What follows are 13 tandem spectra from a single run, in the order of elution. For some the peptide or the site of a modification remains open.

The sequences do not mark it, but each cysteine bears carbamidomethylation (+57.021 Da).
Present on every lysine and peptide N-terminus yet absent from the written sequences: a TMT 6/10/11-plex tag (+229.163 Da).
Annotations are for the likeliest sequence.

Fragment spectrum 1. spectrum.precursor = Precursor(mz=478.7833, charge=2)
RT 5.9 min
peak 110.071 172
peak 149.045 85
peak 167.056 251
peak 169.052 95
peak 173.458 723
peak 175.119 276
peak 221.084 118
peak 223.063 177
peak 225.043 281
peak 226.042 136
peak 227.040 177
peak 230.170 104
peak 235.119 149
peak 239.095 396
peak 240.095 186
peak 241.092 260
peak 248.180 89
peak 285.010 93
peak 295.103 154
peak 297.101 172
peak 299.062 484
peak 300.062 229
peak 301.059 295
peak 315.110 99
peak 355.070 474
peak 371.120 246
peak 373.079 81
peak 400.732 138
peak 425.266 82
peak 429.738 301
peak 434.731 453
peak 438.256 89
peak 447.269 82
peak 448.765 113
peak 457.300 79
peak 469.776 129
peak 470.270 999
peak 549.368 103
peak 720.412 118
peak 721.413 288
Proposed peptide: no confident match

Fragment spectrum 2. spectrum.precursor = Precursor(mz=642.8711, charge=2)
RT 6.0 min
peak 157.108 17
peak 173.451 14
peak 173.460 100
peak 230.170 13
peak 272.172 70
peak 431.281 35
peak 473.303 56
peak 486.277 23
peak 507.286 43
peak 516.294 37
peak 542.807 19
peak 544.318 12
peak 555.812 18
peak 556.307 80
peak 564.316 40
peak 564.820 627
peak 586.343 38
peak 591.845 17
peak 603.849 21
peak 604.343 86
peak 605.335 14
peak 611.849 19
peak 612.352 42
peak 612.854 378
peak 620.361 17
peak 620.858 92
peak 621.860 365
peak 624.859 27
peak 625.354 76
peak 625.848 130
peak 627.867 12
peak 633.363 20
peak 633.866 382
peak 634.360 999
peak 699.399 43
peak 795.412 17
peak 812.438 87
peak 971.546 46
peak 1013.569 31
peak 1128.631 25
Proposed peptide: no peptide assigned

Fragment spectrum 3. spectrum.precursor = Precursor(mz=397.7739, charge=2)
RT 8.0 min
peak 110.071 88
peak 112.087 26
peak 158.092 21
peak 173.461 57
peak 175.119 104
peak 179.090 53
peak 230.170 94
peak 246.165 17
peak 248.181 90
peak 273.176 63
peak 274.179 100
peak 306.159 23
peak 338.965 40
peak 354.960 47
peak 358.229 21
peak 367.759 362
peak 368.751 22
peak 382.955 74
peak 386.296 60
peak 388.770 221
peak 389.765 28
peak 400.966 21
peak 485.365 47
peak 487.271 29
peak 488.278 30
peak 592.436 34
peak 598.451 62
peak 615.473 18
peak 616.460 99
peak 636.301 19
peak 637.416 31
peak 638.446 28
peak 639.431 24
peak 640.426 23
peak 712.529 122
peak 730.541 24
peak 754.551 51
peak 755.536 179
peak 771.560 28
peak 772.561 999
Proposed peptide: no reliable match

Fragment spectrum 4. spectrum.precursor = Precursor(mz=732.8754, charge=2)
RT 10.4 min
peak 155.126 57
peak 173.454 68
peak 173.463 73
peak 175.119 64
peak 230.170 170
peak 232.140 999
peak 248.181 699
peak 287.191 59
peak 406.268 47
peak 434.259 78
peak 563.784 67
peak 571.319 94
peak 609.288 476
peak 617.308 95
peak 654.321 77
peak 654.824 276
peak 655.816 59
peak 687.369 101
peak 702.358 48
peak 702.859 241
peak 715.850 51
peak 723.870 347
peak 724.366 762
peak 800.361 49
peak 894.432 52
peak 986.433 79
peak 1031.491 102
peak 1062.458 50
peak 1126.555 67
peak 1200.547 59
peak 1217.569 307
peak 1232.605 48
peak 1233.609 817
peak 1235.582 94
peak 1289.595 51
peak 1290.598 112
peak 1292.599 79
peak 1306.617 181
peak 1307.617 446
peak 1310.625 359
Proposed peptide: no reliable match

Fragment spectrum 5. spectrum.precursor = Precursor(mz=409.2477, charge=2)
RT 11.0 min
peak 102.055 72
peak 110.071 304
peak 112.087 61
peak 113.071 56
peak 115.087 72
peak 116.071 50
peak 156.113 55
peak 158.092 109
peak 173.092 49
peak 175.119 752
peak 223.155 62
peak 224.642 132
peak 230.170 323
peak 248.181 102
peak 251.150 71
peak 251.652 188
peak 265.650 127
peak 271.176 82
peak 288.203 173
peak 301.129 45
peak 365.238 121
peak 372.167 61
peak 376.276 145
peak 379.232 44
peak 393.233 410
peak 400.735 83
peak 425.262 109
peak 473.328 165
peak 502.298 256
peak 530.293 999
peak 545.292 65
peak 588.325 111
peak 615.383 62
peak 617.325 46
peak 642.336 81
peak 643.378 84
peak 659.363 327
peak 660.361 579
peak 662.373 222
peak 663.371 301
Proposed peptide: unknown

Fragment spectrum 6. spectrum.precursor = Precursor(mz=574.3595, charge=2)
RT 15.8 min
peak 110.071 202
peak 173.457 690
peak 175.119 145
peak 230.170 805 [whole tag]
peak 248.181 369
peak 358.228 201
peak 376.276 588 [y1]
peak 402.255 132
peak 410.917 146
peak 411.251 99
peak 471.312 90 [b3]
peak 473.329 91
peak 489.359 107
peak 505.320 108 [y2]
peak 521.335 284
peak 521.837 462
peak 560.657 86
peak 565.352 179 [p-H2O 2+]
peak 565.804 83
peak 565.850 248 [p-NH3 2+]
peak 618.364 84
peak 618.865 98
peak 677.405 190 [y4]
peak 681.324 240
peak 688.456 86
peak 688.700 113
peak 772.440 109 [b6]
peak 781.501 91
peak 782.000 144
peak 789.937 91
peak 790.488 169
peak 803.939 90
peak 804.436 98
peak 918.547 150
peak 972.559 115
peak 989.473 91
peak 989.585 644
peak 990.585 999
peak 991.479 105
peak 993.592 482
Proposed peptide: LGATAEK (confidence 40%)

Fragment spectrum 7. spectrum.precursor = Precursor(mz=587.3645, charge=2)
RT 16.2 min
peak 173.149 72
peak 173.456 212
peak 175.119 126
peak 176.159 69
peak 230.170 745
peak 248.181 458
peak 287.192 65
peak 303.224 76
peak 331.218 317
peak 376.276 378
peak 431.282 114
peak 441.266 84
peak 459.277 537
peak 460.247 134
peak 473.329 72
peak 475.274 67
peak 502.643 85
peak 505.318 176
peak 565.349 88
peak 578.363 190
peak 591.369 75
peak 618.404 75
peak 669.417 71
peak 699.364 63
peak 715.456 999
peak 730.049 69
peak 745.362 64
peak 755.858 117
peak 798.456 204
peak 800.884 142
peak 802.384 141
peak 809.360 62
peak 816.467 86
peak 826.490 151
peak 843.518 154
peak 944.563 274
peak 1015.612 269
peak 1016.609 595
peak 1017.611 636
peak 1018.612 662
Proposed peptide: no confident match

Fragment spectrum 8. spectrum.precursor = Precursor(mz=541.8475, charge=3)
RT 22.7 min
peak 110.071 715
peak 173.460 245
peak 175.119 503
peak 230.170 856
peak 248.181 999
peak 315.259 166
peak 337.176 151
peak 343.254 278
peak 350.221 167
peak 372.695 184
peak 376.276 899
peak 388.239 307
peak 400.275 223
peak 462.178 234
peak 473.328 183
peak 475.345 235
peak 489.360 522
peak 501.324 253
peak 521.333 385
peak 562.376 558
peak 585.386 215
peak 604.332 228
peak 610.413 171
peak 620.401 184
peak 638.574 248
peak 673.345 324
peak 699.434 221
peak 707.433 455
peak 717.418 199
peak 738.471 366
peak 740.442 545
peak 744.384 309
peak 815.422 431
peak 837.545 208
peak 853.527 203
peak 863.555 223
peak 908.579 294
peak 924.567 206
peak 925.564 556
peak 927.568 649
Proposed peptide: no peptide assigned

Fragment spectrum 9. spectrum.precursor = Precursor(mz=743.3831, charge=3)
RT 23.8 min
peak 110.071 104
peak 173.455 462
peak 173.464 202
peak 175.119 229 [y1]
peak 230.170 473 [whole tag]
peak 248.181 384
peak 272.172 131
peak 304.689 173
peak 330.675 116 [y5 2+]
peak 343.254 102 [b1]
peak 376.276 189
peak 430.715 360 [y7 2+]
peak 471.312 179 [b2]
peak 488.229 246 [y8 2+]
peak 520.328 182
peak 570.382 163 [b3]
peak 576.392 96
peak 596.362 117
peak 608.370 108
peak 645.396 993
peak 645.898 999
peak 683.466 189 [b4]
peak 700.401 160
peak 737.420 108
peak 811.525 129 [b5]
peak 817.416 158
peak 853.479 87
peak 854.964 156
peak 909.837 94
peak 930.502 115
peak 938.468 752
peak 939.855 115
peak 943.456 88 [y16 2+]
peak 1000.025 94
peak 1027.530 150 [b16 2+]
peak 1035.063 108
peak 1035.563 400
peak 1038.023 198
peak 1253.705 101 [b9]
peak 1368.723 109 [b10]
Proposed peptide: IQVLQQQADDAEERAER (confidence 85%)

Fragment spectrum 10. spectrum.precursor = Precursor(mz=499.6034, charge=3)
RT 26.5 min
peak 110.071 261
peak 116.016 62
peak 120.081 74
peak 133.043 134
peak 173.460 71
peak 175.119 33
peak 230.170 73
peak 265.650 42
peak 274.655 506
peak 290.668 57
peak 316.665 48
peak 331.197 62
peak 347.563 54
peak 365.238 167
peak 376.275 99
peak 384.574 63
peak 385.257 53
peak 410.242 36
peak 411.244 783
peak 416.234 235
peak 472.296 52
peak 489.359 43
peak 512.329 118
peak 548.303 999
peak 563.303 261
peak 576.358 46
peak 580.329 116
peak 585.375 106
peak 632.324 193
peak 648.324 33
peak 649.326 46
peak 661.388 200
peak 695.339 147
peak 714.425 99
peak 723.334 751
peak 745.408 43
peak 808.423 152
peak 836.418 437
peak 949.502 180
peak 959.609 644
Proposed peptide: unassigned

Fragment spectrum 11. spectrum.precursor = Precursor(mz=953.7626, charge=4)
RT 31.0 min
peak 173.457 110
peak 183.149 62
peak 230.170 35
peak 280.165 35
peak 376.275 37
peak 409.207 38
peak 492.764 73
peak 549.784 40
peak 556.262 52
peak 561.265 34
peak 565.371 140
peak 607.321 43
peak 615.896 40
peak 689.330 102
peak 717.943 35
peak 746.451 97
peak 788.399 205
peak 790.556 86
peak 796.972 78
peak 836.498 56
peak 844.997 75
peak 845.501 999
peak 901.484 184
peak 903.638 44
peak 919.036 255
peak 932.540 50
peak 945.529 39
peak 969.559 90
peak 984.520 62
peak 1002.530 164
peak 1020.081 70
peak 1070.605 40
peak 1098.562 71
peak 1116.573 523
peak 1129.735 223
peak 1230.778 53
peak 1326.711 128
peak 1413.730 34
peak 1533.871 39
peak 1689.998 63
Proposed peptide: no peptide assigned

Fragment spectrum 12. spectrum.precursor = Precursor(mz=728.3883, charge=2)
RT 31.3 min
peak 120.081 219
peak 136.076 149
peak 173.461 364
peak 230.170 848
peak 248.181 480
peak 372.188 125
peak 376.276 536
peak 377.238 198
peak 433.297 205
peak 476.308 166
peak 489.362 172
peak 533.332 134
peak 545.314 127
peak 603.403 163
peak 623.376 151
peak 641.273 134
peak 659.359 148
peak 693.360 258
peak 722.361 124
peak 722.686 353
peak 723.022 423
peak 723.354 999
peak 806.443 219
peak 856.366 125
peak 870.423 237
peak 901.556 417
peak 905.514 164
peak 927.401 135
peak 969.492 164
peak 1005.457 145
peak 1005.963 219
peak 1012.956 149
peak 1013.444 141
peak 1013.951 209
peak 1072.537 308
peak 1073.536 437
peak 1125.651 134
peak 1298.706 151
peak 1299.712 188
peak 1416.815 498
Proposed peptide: unknown

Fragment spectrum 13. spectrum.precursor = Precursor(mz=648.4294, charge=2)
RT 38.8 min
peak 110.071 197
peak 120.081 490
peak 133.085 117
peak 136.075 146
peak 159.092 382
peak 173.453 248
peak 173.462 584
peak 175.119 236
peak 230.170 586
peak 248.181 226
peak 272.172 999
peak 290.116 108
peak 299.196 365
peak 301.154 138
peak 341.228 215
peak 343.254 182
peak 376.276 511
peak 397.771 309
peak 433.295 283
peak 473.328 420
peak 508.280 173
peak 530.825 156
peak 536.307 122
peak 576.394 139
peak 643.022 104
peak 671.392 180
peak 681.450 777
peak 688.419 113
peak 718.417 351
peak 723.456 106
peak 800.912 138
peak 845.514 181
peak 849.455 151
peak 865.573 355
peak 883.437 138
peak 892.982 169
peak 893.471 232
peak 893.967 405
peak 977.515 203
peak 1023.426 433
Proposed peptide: none found

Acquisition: Sample species: Homo sapiens. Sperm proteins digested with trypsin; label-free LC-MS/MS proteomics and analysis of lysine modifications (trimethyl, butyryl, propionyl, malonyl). Recorded for this sample: material: sperm from semen; clinical group: normal. Protease: trypsin. Mass spectrometer Orbitrap Fusion, fragmentation HCD.